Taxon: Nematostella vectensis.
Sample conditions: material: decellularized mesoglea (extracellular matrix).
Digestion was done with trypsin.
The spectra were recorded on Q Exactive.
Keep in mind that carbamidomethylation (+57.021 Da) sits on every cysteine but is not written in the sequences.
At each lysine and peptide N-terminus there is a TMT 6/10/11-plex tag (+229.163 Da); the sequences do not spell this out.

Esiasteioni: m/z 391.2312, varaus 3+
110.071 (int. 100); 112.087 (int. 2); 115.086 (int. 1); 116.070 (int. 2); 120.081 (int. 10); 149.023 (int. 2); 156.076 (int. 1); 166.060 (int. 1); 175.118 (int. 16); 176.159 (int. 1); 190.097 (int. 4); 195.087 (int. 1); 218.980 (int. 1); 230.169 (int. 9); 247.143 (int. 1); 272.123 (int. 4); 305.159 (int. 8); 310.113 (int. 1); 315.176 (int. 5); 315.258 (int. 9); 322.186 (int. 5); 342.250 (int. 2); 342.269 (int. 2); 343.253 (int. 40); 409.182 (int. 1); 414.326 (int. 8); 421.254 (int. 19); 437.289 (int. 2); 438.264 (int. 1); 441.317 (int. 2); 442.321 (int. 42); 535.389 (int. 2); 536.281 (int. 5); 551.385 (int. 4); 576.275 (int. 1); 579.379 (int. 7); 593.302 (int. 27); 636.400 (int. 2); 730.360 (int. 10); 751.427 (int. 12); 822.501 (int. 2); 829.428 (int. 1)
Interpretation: LVHGDVFR
Confidence: 99%
Modified residues: only the fixed ones
Theoretical neutral mass: 1170.6712 Da
Explained intensity: 92%
Bond coverage: 7 of 7
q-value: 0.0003
Order not fixed by the main ion series: none
Interpreted peaks: 110.071: H immonium; 112.087: R-17 immonium; 120.081: F immonium; 175.118: y1; 195.087: int(HG); 230.169: whole tag; 247.143: int(VF); 272.123: int(GDV); 305.159: y2-17; 310.113: int(HGD); 315.258: a1; 322.186: y2; 343.253: b1; 409.182: int(VHGD); 414.326: a2; 421.254: y3; 442.321: b2; 536.281: y4; 551.385: a3; 576.275: y5-17; 579.379: b3; 593.302: y5; 636.400: b4; 730.360: y6; 751.427: b5; 829.428: y7